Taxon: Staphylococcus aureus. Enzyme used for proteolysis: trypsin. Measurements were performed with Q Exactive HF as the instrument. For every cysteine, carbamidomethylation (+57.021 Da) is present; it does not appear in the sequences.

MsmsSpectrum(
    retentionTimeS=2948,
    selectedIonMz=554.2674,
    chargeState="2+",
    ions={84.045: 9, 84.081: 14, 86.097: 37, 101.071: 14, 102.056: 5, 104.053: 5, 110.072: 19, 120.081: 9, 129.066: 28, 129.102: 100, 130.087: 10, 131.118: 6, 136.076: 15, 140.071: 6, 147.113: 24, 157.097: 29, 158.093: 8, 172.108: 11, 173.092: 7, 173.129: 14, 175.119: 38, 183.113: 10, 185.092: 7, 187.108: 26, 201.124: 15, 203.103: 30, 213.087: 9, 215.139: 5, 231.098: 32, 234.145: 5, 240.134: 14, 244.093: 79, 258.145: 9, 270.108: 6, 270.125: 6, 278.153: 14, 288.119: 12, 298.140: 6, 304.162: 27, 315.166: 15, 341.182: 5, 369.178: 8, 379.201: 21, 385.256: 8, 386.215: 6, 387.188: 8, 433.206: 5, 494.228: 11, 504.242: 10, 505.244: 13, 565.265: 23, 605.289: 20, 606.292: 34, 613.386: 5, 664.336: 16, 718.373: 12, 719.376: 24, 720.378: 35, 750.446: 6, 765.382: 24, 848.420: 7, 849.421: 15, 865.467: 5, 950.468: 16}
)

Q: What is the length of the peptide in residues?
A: Number of residues: 11.

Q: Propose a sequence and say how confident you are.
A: AGDVTVADTMK
Chance of being right: 0.90

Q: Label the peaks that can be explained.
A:
y1: 147.113
y2: 278.153
y3: 379.201
y4: 494.228
y5: 565.265
y6: 664.336
y7: 765.382
b2: 129.066
b3: 244.093
y1-H2O: 129.102
y1-NH3: 130.087
a2: 101.071
internal ADT-H2O: 270.108
internal ADT: 288.119
imm. K-NH3: 84.081
imm. M: 104.053
Another precursor seems to contribute: GVTELTAEER [z=2] - b2 157.097, y1 175.119, b3 258.145, y2 304.162, b4 387.188, y3 433.206, y4 504.242, y5 605.289, y6 718.373